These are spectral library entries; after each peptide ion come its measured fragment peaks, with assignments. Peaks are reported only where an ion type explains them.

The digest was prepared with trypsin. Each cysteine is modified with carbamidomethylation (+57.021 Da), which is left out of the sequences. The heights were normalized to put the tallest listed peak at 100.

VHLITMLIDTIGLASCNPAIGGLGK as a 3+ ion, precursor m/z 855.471
(204.134 38) y2
(237.136 20) b2
(251.149 5) int. HL
(350.219 23) b3
(374.243 8) y4
(387.186 6) int. DTIG
(431.262 87) y5
(461.284 6) b8++
(463.304 10) b4
(544.344 29) y6
(560.318 7) b10-H2O++
(569.320 11) b10++
(677.382 12) b6-H2O
(695.390 35) b6
(712.435 94) y8
(808.477 58) b7
(826.479 37) y9
(921.558 50) b8
(986.503 43) y10
(1036.588 29) b9
(1073.540 100) y11
(1119.619 39) b10-H2O
(1137.632 29) b10
(1144.590 50) y12
(1232.702 9) b11-H2O
(1307.738 30) b12
(1308.723 26) b12 M+1
(1309.747 12) b12 M+2
(1314.685 53) y14
Est. probability: 99%

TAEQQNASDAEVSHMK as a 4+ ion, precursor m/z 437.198
(84.047 39) E-H2O immonium
(110.072 19) H immonium
(145.096 36) a2
(159.074 20) int. AS
(173.091 51) b2
(201.086 20) int. AE
(203.067 26) int. SD
(225.094 20) int. SH
(278.153 40) y2
(302.136 31) b3
(356.134 18) int. SHM
(415.209 32) y3
(430.196 35) b4
(502.247 95) y4
(558.256 28) b5
(584.273 20) y5-NH3
(601.312 79) y5
(672.287 29) b6
(712.358 19) y6-H2O
(730.352 100) y6
(801.386 25) y7
(916.418 59) y8
(1003.451 94) y9
(1074.495 27) y10
(1188.533 20) y11
Est. probability: 99%

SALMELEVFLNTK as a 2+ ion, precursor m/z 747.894
(147.120 62) y1
(248.169 50) y2
(272.168 100) b3
(342.207 40) int. LEV
(344.198 59) y3-H2O
(362.217 32) y3
(475.302 51) y4
(605.329 32) y5-NH3
(622.353 89) y5
(850.463 50) y7
(1092.599 95) y9
Est. probability: 99%